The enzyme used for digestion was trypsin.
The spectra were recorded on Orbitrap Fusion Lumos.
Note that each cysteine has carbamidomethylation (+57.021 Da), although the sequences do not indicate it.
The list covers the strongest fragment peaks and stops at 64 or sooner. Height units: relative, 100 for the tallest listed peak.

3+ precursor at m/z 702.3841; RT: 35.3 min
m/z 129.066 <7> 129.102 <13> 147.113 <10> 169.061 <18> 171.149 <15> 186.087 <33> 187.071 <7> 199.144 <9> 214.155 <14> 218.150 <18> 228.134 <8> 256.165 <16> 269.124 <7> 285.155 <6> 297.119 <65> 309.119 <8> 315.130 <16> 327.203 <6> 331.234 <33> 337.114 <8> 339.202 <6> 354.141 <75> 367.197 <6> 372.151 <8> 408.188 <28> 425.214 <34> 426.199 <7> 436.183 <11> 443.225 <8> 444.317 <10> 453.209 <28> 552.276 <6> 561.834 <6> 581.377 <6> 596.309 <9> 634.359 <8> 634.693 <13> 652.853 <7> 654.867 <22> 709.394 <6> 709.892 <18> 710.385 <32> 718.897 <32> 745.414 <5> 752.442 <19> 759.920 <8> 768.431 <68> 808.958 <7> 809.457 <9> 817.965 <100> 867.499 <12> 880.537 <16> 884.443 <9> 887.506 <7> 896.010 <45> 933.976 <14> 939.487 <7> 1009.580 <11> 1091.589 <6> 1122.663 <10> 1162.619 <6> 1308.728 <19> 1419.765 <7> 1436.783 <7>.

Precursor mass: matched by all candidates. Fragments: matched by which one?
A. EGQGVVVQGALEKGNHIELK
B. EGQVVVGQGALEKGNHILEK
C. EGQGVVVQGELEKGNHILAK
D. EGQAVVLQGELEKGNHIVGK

Pick C, EGQGVVVQGELEKGNHILAK. b and y ions matched: 12 for A, 8 for B, 21 for C and 4 for D.

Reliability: firm, 99%
Annotation:
mz,ion
129.102,y1-H2O
147.113,y1
169.061,b2-H2O
171.149,internal-VV-CO
186.087,internal-GQ
187.071,b2
199.144,internal-VV
218.150,y2
228.134,internal-VQ
256.165,internal-GVV
285.155,internal-QGV
297.119,b3-H2O
315.130,b3
327.203,internal-VVQ
331.234,y3
354.141,b4-H2O
372.151,b4
444.317,y4
453.209,b5-H2O
552.276,b6-H2O
561.834,y10++
581.377,y5
654.867,y12++
709.892,y13-H2O++
710.385,y13-NH3++
718.897,y13++
752.442,y7
759.920,y14-NH3++
768.431,y14++
808.958,y15-H2O++
809.457,y15-NH3++
817.965,y15++
867.499,y16++
880.537,y8
896.010,y17++
1009.580,y9
1122.663,y10
1308.728,y12
1419.765,y13-NH3
1436.783,y13